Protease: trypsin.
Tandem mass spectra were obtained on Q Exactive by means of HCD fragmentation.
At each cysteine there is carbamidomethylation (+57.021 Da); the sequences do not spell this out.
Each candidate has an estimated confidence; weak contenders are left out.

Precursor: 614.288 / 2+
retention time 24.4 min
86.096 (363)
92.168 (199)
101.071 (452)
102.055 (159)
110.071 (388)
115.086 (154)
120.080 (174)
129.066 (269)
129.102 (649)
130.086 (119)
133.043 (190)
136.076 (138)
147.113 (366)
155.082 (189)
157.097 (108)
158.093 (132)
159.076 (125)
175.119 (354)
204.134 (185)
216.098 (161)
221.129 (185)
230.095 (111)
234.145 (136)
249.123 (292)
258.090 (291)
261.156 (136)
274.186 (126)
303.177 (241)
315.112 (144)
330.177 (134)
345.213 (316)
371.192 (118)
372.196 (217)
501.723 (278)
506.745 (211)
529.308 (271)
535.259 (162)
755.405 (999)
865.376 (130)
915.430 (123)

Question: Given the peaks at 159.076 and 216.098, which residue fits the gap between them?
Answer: The gap amounts to 57.022; the matching residue is glycine (G) at residue mass 57.021.

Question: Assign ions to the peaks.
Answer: 102.055 immonium E | 133.043 immonium C(cam) | 158.093 y(1)-17 | 159.076 b(2) | 175.119 y(1) | 216.098 b(3) | 315.112 internal GPC | 506.745 y(9)(2+) | 529.308 y(5) | 535.259 y(10)(2+) | 755.405 y(7) | 915.430 y(8)

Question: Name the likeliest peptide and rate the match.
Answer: TGGPCPEPVASR
Estimated confidence: 90%

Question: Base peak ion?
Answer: m/z 755.405 is identified as y(7), representing the last 7 residues (PEPVASR), charge 1+.

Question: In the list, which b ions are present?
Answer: b2 and b3.